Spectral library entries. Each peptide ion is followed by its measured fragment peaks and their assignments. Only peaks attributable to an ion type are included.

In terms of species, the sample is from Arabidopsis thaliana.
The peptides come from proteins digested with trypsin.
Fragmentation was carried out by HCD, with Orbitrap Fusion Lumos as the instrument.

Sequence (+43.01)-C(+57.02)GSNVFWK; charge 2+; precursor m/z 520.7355
1. mass: 120.081 h: 19 ann: Imm-F
2. mass: 129.103 h: 24 ann: y1-H2O
3. mass: 130.087 h: 15 ann: y1-NH3
4. mass: 133.043 h: 68 ann: Imm-C(cam)
5. mass: 147.113 h: 42 ann: y1
6. mass: 159.092 h: 12 ann: Imm-W
7. mass: 176.049 h: 85 ann: a1
8. mass: 204.044 h: 64 ann: b1
9. mass: 316.167 h: 8 ann: y2-NH3
10. mass: 333.193 h: 63 ann: y2
11. mass: 334.155 h: 9 ann: int(FW)
12. mass: 358.173 h: 16 ann: int(GSNV)
13. mass: 445.116 h: 7 ann: b4-NH3
14. mass: 480.262 h: 48 ann: y3
15. mass: 544.183 h: 13 ann: b5-NH3
16. mass: 561.210 h: 9 ann: b5
17. mass: 579.330 h: 13 ann: y4
18. mass: 693.372 h: 14 ann: y5
19. mass: 780.406 h: 15 ann: y6
20. mass: 837.426 h: 100 ann: y7
Estimated confidence: 90%

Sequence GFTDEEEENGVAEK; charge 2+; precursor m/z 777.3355
1. mass: 147.113 h: 33 ann: y1
2. mass: 177.102 h: 100 ann: a2
3. mass: 205.098 h: 56 ann: b2
4. mass: 347.193 h: 69 ann: y3
5. mass: 503.283 h: 40 ann: y5
6. mass: 617.328 h: 34 ann: y6
7. mass: 746.368 h: 39 ann: y7
8. mass: 875.413 h: 50 ann: y8
9. mass: 1004.454 h: 51 ann: y9
10. mass: 1133.498 h: 33 ann: y10
11. mass: 1248.524 h: 39 ann: y11
12. mass: 1349.570 h: 22 ann: y12
Estimated confidence: 99%